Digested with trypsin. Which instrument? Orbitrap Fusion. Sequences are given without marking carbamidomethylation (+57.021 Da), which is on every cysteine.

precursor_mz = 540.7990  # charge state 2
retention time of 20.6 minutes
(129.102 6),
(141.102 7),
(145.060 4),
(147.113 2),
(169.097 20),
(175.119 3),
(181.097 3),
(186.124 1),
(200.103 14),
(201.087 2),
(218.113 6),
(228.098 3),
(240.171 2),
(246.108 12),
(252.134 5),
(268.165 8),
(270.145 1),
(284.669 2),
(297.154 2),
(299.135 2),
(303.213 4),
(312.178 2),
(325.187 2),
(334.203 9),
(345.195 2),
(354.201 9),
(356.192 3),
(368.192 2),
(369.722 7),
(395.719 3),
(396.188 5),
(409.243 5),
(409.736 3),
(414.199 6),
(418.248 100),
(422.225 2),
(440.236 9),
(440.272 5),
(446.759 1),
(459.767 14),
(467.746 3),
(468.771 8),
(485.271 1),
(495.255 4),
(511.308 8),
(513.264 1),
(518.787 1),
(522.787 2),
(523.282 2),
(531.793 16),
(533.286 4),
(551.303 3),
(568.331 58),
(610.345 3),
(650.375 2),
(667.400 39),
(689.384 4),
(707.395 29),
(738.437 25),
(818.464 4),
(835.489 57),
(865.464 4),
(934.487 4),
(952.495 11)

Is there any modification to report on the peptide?
The answer is no.

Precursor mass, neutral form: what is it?
Multiplying (m/z − 1.00728) by 2 gives a neutral mass of 1079.583 Da.

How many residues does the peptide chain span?
The peptide has 11 residues.

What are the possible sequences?
SGTPAVGAHRK [99%]

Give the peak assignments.
- y8(2+), 418.25
- y5, 568.33
- y8, 835.49
- y6, 667.40
- y7, 738.44
- PA internal, 169.10
- precursor-H2O(2+), 531.79
- y9-H2O(2+), 459.77
- b3, 246.11
- y6(2+), 334.20
- y9(2+), 468.77
- PAV internal, 268.17
- y4, 511.31
- y7(2+), 369.72
- PA-CO internal, 141.10
- y1-H2O, 129.10
- b5, 414.20
- a3, 218.11
- b5-H2O, 396.19
- TPA-H2O internal, 252.13
- y3, 440.27
- y2, 303.21
- b10, 934.49
- b2, 145.06
- b6-H2O, 495.26
- y8-NH3, 818.46
- PAVGAH internal, 533.29
- y8-NH3(2+), 409.74
- b10(2+), 467.75
- y5-NH3, 551.30
- b3-H2O, 228.10
- GAHR internal, 422.23
- y5(2+), 284.67
- y6-NH3, 650.38
- PAVG internal, 325.19
- y1, 147.11
- b6, 513.26
- TPA internal, 270.15
- a6, 485.27

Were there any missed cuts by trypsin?
Cleavage did not occur after R10; the total is 1.

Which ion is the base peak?
The peak at m/z 418.248 is the ion y8(2+), which here means the last 8 residues (PAVGAHRK), charge 2+.

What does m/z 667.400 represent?
m/z 667.400 corresponds to y6, i.e. the last 6 residues (VGAHRK), charge 1+.

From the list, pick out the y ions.
y1, y2, y3, y4, y5, y6, y7, y8 and y9.